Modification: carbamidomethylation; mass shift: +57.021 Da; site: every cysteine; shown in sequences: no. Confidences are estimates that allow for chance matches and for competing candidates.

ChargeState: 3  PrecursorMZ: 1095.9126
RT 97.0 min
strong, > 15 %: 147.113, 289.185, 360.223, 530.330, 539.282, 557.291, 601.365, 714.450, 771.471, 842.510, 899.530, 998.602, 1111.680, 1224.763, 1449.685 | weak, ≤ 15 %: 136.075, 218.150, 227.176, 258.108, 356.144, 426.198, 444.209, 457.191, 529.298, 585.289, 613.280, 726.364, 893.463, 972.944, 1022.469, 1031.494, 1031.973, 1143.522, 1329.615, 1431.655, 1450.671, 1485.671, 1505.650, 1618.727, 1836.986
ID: IAEGSVPASVSSSNYPEETGVIIVGAGLAGLAAAK
Assignment confidence: 90%
Close rivals: n/a
Modified residues: none
Chemical formula: C144H237N37O50
Theoretical neutral mass: 3284.7140 Da
Mass error: +0.6 ppm
Explained intensity: 78%
Bonds covered: 15 of 34
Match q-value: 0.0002
Stretches of unproven order: I1-V6, P7-Y15, P16-V21, G30-L31
Marked peaks: 136.075 Y immonium, 147.113 y1, 218.150 y2, 227.176 internal-II, 258.108 internal-AEG, 289.185 y3, 356.144 internal-PEE, 360.223 y4, 457.191 internal-PEET, 529.298 a6, 530.330 y6, 539.282 b6-H2O, 557.291 b6, 601.365 y7, 613.280 internal-PEETGV, 714.450 y8, 771.471 y9, 842.510 y10, 893.463 b10-H2O, 899.530 y11, 998.602 y12, 1111.680 y13, 1224.763 y14, 1449.685 b15

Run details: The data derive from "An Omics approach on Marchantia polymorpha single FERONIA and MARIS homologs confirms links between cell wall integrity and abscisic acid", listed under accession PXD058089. Taxon: Marchantia polymorpha. Sample conditions: run type: fraction series; material: thallus with rhizoids; pooled conditions: Tak-1, Tak-2, Mpfer-1, Mpmri-1; extract: strong cation exchange fractionation; fraction: SCX fraction 6. The digest was prepared with trypsin. Note that the data were acquired on Q Exactive Plus with HCD fragmentation.